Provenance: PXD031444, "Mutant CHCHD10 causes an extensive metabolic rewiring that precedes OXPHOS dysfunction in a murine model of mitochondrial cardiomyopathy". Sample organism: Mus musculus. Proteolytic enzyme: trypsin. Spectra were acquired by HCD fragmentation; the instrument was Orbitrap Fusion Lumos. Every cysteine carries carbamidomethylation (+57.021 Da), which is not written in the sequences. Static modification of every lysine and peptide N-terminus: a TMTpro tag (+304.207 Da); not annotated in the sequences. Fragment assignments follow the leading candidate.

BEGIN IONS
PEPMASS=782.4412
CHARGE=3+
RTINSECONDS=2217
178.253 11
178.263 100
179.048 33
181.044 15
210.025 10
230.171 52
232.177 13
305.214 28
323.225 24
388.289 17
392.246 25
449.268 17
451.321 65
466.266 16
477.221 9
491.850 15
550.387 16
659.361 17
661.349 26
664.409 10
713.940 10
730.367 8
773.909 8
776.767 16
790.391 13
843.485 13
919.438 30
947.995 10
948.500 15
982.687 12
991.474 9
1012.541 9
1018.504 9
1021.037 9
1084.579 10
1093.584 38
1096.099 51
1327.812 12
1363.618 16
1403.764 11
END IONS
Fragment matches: y1 451.32, y2 550.39, y3 982.69, y3^2 491.85, y6 1327.81, y6^2 664.41, y7^2 713.94, b1 392.25, b2 449.27, b4 661.35, b5 790.39, b6 919.44, b7 1018.50, b10 1363.62, b12^2 948.00, precursor-17^3 776.77, intact tag 305.21, b12^2 M+1 948.50
Matches: {"SGPDEEVTEDKVK": 0.99}
Mods: only the fixed ones | Calculated monoisotopic mass: 2344.2944 Da | Precursor error: +3.2 ppm | Intensity explained: 42% | Cleavages seen: 9 of 12 | Residues the ladder does not order: P3-D4, T8-D10